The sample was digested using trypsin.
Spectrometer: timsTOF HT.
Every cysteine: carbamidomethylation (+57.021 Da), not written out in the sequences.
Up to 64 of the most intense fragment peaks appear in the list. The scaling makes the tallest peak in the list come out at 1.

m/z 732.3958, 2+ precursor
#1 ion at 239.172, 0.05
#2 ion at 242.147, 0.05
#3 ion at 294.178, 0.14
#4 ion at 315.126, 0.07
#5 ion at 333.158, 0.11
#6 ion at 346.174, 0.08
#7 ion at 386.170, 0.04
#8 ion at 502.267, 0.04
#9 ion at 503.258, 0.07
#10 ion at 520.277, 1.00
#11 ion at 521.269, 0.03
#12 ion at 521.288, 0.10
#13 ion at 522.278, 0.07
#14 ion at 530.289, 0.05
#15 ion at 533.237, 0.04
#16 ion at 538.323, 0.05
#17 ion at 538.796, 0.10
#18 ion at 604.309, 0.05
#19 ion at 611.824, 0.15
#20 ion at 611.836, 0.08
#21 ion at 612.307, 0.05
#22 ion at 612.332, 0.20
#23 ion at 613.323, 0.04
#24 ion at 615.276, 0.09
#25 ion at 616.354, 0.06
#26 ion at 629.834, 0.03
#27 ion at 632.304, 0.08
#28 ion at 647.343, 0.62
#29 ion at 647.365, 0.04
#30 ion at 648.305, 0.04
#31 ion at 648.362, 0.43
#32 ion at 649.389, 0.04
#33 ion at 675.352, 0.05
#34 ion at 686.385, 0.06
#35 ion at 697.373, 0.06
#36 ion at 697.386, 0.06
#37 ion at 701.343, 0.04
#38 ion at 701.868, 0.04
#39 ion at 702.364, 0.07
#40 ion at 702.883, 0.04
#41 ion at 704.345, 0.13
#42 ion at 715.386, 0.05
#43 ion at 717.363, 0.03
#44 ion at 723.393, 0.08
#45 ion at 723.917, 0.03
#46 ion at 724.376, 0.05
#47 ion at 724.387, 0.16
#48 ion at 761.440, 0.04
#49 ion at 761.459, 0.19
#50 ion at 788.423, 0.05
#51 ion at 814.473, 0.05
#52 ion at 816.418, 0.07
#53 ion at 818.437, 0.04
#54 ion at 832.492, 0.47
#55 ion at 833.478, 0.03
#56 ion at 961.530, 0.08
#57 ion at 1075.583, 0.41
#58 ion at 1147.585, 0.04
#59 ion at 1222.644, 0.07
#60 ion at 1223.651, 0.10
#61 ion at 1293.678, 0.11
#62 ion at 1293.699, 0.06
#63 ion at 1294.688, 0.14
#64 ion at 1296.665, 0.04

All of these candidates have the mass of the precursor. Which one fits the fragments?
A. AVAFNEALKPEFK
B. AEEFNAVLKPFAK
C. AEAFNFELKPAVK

Answer: A
The b and y ions that match come to 16 for A, 0 for B and 2 for C.

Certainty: 0.99
Fragment matches: 242.147 b3+, 294.178 y2+, 315.126 internal NEA, 502.267 y4-H2O+, 503.258 b5+, 520.277 y4+, 521.288 b10++, 604.309 a6+, 611.824 y10++, 615.276 b6-NH3+, 632.304 b6+, 647.343 y11++, 648.362 y5+, 723.393 precursor-H2O++, 761.459 y6+, 788.423 a8+, 814.473 y7-H2O+, 816.418 b8+, 832.492 y7+, 961.530 y8+, 1075.583 y9+, 1222.644 y10+, 1293.678 y11+, 1294.688 y11+ isotope